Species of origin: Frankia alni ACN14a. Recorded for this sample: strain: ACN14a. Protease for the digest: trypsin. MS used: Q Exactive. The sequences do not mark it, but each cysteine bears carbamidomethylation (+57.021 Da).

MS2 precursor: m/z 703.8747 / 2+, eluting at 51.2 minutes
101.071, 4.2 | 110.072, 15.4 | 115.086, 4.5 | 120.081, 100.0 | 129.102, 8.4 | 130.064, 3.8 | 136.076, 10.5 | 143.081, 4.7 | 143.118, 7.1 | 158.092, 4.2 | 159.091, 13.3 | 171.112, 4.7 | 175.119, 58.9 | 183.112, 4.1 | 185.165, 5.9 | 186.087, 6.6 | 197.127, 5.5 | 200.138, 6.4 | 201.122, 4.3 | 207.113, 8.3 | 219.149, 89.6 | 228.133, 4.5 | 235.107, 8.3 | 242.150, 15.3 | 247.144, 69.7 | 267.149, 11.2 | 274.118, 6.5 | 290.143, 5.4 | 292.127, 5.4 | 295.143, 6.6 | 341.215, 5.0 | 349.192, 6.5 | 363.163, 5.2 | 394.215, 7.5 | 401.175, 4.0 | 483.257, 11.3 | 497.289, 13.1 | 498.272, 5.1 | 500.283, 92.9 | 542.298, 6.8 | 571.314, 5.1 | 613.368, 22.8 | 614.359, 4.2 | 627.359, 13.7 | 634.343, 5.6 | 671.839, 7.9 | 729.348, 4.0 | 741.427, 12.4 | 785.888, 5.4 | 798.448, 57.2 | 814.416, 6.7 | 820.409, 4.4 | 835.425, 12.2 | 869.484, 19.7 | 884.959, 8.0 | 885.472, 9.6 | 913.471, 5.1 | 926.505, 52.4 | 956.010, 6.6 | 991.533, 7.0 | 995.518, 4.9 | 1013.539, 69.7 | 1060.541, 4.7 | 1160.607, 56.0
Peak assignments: 101.071 = immonium Q, 120.081 = immonium F, 158.092 = y1-NH3+, 175.119 = y1+, 186.087 = GQ internal, 207.113 = FS-CO internal, 219.149 = a2+, 235.107 = FS internal, 242.150 = QI internal, 247.144 = b2+, 267.149 = FF-CO internal, 274.118 = FSG-H2O internal, 290.143 = y2+, 292.127 = FSG internal, 295.143 = FF internal, 394.215 = b3+, 483.257 = y4-NH3+, 498.272 = y10-H2O++, 500.283 = y4+, 613.368 = y5+, 741.427 = y6+, 798.448 = y7+, 869.484 = y8+, 926.505 = y9+, 1013.539 = y10+, 1160.607 = y11+
Putative peptide: VFFSGAGQIPIDR
ID confidence: 99%
PTMs: none
Elemental formula: C65H99N17O18
Calculated monoisotopic mass: 1405.7354 Da
Precursor error: -0.4 ppm
Explained intensity: 76%
Bonds covered: 10 of 12
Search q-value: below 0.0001
Protein's organism: Frankia alni
Neutral mass: 1405.735 Da